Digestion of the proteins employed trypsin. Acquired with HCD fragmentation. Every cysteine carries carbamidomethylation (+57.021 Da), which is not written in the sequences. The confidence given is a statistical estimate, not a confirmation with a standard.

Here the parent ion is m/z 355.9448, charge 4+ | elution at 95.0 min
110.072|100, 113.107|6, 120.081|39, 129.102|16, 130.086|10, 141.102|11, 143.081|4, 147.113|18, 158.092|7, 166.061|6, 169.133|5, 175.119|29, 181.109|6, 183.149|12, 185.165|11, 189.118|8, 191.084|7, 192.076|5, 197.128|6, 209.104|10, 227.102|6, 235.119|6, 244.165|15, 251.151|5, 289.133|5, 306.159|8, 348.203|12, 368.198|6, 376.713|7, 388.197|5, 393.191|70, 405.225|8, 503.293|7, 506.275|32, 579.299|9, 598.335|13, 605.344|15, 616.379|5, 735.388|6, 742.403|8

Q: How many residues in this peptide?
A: Its length is 12 residues.

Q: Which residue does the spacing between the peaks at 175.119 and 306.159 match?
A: Gap: 131.040 | Match: methionine (M) | Residue mass: 131.040

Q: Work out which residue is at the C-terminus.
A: It is arginine (R).

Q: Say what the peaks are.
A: 175.119 -> y1, 306.159 -> y2, 393.191 -> y3, 506.275 -> y4, 605.344 -> y5, 742.403 -> y6, 158.092 -> y1-NH3, 289.133 -> y2-NH3, 197.128 -> b2-CH4SO, 405.225 -> b4-CH4SO, 181.109 -> internal AH-CO, 209.104 -> internal AH, 235.119 -> internal HP, 251.151 -> internal LH, 348.203 -> internal HPL, 110.072 -> imm H

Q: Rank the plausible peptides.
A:
- M[+15.9949]LAHPLHVISMR, near certain, 99%